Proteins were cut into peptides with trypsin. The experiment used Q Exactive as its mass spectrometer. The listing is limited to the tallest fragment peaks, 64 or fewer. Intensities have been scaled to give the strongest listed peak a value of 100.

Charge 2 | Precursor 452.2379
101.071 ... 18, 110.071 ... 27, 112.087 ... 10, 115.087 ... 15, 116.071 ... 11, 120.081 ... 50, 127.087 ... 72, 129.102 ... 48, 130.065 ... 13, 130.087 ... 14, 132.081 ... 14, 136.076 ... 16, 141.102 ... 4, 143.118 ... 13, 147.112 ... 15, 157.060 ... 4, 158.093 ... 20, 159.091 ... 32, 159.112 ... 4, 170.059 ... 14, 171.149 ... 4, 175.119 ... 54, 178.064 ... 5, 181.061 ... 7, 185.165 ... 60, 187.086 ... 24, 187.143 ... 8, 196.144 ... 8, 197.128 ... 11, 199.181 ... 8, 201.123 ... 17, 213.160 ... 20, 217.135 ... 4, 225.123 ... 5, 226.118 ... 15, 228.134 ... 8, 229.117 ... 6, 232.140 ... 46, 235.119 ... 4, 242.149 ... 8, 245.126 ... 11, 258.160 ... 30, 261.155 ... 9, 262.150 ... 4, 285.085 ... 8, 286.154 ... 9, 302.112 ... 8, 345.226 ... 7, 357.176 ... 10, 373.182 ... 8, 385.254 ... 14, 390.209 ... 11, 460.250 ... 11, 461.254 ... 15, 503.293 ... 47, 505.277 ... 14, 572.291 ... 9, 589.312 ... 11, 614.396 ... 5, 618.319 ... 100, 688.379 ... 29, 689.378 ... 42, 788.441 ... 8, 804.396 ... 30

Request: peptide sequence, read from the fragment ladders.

Precursor record: m/z 452.2379 | charge 2+ | neutral mass 902.461 Da.

Starting from water plus a proton (19.018), the y series reads from the C-terminus:
y1 175.119: +156.101 = R
y2 262.150: +87.031 = S
y3 390.209: +128.059 = Q
y4 503.293: +113.084 = L/I
y5 618.319: +115.026 = D
y6 804.396: +186.077 = W
Remaining mass between the last y ion and MH+: 99.07 = V

The peptide that matches is VWDIQSR, with a calculated mass of 902.461 Da. The steps do not tell L from I, so the letters chosen there are not shown by the ladders.

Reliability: very high, 99%
Assignments: [(101.071, "imm(Q)"), (112.087, "imm(R-17)"), (158.093, "y1-17"), (159.091, "imm(W)"), (175.119, "y1"), (245.126, "y2-17"), (258.160, "a2"), (262.150, "y2"), (286.154, "b2"), (357.176, "internal-DIQ"), (373.182, "a3"), (390.209, "y3"), (503.293, "y4"), (618.319, "y5"), (804.396, "y6")]